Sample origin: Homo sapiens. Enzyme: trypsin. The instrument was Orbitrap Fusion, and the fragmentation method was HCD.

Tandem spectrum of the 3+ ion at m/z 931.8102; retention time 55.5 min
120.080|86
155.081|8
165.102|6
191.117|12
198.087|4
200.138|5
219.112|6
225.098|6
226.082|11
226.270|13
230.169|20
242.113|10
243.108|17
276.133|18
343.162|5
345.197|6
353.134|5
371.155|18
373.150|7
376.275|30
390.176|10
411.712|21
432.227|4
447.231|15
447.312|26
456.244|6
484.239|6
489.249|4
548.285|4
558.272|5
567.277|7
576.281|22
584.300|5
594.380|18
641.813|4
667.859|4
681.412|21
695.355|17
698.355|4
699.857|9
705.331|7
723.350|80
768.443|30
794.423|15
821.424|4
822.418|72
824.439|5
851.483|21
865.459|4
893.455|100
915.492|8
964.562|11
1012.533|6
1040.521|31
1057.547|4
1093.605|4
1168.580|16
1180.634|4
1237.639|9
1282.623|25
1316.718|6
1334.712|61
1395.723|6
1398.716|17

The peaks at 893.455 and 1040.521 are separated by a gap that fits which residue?
The spacing comes out at 147.066. That corresponds to phenylalanine (F), residue mass 147.068.

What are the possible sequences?
(+229.16)-DSGSFVAFQNIPGSELM(+15.99)SSFAK(+229.16) [0.99]

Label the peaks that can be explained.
[(376.275, "y1+"), (447.312, "y2+"), (594.380, "y3+"), (681.412, "y4+"), (768.443, "y5+"), (1398.716, "y11+"), (699.857, "y11++"), (345.197, "b1+"), (432.227, "b2+"), (489.249, "b3+"), (576.281, "b4+"), (723.350, "b5+"), (822.418, "b6+"), (893.455, "b7+"), (1040.521, "b8+"), (1168.580, "b9+"), (1282.623, "b10+"), (851.483, "y6-CH4SO+"), (964.562, "y7-CH4SO+"), (1093.605, "y8-CH4SO+"), (1180.634, "y9-CH4SO+"), (1334.712, "y11-CH4SO+"), (667.859, "y11-CH4SO++"), (558.272, "b4-H2O+"), (548.285, "a4+"), (695.355, "a5+"), (794.423, "a6+"), (865.459, "a7+"), (1012.533, "a8+"), (155.081, "int PG"), (191.117, "int AF-CO"), (219.112, "int AF"), (242.113, "int PGS"), (243.108, "int QN"), (276.133, "int FQ"), (371.155, "int PGSE"), (390.176, "int FQN"), (484.239, "int PGSEL"), (120.080, "F immonium"), (230.169, "tag ion")]

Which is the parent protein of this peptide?
Lamina-associated polypeptide 2, isoform alpha (TMPO, P42166), residues 441 to 462.

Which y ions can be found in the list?
y1, y2, y3, y4, y5 and y11.

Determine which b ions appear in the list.
b1, b2, b3, b4, b5, b6, b7, b8, b9 and b10.